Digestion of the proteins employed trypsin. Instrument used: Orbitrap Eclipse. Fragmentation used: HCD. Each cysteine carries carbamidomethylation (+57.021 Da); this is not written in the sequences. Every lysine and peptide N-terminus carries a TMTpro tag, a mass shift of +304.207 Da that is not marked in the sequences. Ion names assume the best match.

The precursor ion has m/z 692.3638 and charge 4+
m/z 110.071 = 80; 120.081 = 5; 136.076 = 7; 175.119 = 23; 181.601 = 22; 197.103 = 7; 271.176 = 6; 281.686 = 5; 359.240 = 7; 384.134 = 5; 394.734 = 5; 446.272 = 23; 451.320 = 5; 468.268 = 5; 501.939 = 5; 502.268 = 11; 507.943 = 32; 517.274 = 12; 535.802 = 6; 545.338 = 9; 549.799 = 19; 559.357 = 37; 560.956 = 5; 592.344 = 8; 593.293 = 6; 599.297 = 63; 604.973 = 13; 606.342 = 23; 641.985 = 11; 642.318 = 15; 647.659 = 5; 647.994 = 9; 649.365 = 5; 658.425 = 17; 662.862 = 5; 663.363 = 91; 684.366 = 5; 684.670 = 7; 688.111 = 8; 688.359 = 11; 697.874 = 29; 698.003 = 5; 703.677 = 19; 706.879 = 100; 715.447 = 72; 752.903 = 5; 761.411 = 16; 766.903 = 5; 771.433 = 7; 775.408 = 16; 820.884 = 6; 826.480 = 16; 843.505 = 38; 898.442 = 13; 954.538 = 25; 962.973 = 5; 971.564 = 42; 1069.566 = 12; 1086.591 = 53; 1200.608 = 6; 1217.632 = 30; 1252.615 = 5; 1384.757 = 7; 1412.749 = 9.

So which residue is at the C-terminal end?
Arginine, R.

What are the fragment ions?
175.119 [y1 +R] | 359.240 [y3 +AI] | 446.272 [y4 +S] | 559.357 [y5 +I] | 658.425 [y6 +V] | 715.447 [y7 +G] | 843.505 [y8 +Q] | 971.564 [y9 +Q] | 1086.591 [y10 +D] | 1217.632 [y11 +M] | 281.686 [b2++ +TR] | 394.734 [b4++ +PE] | 468.268 [b5++ +F] | 549.799 [b6++ +Y] | 606.342 [b7++ +L] | 663.363 [b8++ +N] | 1412.749 [b9 +S] | 706.879 [b9++] | 775.408 [b10++ +H] | 517.274 [b10+++] | 560.956 [b11+++ +M] | 898.442 [b12++ +D] | 599.297 [b12+++] | 641.985 [b13+++ +Q] | 684.670 [b14+++ +Q] | 703.677 [b15+++ +G] | 271.176 [y2-NH3] | 826.480 [y8-NH3] | 954.538 [y9-NH3] | 1069.566 [y10-NH3] | 1200.608 [y11-NH3] | 545.338 [b2-NH3] | 771.433 [b4-NH3] | 697.874 [b9-H2O++] | 766.903 [b10-NH3++] | 1384.757 [a9] | 688.111 [precursor-NH3++++] | 384.134 [int. HMD] | 110.071 [immonium H] | 120.081 [immonium F] | 136.076 [immonium Y] | 642.318 [b13+++ isotope] | 688.359 [precursor-NH3++++ isotope]

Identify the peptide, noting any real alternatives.
TRPEFYLNSHMDQQGVISAIR (prob. 0.99)

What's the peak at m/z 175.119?
The ion at m/z 175.119 is y1, corresponding to the last residue (R), charge 1+.

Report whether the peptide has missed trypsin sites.
There are none.